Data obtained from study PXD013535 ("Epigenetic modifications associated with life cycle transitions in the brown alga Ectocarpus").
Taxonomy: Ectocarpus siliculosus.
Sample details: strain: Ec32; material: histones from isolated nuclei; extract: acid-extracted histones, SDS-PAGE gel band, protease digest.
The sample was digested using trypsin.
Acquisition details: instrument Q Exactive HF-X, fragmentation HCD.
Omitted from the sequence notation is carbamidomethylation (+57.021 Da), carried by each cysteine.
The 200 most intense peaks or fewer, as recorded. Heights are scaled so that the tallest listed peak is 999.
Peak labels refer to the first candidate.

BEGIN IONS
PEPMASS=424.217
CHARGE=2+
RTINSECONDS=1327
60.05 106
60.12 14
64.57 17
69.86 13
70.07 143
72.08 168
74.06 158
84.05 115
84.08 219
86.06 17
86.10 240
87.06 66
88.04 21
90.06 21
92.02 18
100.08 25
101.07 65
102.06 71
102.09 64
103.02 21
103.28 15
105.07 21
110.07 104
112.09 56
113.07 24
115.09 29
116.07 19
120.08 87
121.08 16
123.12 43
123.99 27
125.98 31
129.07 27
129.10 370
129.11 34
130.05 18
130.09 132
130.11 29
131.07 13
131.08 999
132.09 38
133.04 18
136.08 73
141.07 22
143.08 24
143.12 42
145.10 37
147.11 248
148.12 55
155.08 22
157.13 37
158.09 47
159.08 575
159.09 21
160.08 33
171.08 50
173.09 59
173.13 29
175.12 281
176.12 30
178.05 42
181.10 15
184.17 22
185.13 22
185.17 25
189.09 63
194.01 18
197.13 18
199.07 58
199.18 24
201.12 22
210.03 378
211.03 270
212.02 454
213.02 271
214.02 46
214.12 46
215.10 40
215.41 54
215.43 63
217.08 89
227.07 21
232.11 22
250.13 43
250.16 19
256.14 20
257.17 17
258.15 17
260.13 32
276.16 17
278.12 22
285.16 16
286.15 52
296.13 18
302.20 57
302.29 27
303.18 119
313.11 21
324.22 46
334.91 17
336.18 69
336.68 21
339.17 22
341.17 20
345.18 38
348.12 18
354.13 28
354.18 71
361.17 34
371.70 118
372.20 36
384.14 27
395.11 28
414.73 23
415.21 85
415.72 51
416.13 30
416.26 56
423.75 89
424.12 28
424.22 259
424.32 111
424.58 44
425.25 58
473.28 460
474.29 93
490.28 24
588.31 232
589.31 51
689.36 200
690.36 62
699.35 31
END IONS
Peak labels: {"60.05": "a1", "74.06": "imm T", "84.05": "imm Q-NH3", "86.10": "imm L/I", "88.04": "imm D", "101.07": "imm Q", "112.09": "imm R-NH3", "129.11": "imm R", "131.08": "a2", "132.09": "a2 iso1", "141.07": "b2-H2O", "145.10": "internal AT-CO", "155.08": "internal AT-H2O", "158.09": "y1-NH3", "159.08": "b2", "160.08": "b2 iso1", "173.09": "internal AT", "175.12": "y1", "176.12": "y1 iso1", "189.09": "internal TD-CO", "199.07": "internal TD-H2O", "217.08": "internal TD", "260.13": "b3", "286.15": "y2-NH3", "303.18": "y2", "336.18": "y6-H2O++", "336.68": "y6-H2O++ iso1", "345.18": "y6++", "371.70": "y7-H2O++", "372.20": "y7-H2O++ iso1", "415.21": "prec-H2O++", "415.72": "prec-H2O++ iso1", "424.22": "prec++", "473.28": "y4", "474.29": "y4 iso1", "588.31": "y5", "589.31": "y5 iso1", "689.36": "y6", "690.36": "y6 iso1"}
Putative peptide: SATDGLQR [high]
Backbone bonds with an ion: 5 of 7 | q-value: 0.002 | From protein: ATP synthase subunit beta, chloroplastic (atpB, D1J7B4) | Location: 69-76 | Protein's organism: Ectocarpus siliculosus | Precursor neutral mass: 846.419 Da | Termini: one end was not made by the enzyme | Order not fixed by the main ion series: S1-A2, G5-L6